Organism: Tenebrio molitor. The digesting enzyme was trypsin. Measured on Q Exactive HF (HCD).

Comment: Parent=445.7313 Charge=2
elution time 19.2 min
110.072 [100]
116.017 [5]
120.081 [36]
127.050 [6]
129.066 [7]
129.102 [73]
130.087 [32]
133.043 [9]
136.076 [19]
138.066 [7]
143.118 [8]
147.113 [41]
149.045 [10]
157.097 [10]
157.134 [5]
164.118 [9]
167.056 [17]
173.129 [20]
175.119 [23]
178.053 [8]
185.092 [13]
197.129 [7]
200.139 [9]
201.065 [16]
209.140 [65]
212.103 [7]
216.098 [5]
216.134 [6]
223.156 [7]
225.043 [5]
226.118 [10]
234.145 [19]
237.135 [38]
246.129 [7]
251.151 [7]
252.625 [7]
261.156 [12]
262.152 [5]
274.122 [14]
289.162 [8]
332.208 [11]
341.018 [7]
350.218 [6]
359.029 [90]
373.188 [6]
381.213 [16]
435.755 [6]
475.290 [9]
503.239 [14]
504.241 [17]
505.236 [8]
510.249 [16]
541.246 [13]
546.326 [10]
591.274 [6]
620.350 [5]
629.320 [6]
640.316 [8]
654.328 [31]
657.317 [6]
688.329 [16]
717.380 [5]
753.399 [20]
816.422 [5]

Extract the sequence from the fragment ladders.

For precursor m/z 445.7313 and charge 2+: neutral mass 889.448 Da.

y ions in order from the C-terminus, measured from water plus a proton (19.018):
y1 147.113: +128.095 = K
y2 234.145: +87.032 = S
y3 381.213: +147.068 = F
y4 541.246: +160.033 = C(+57.02)
y5 654.328: +113.082 = L/I
y6 753.399: +99.071 = V
The last y ion falls 137.06 short of MH+, which corresponds to H

Beginning at a proton (1.007), read the b ions from the N-terminus:
b2 237.135: +236.128 = a gap that could be H + V
b3 350.218: +113.083 = L/I
b4 510.249: +160.031 = C(+57.02)
b5 657.317: +147.068 = F
What is left from the last b ion to MH+ less water: 215.13 = a gap that could be K + S

With a calculated mass of 889.448 Da, HVLC[+57.0215]FSK is the matched peptide. Caveat: nothing in these steps tells L from I.

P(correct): 98%
Assigned peaks: 110.072 = immonium H, 129.102 = y1-H2O, 209.140 = a2, 147.113 = y1, 237.135 = b2, 120.081 = immonium F, 130.087 = y1-NH3, 654.328 = y5, 753.399 = y6, 234.145 = y2, 381.213 = y3, 510.249 = b4, 274.122 = internal LC[+57.0215], 541.246 = y4, 332.208 = b3-H2O, 133.043 = immonium C(cam), 246.129 = internal LC[+57.0215]-CO, 350.218 = b3, 657.317 = b5, 373.188 = internal VLC[+57.0215], 629.320 = a5, 216.134 = y2-H2O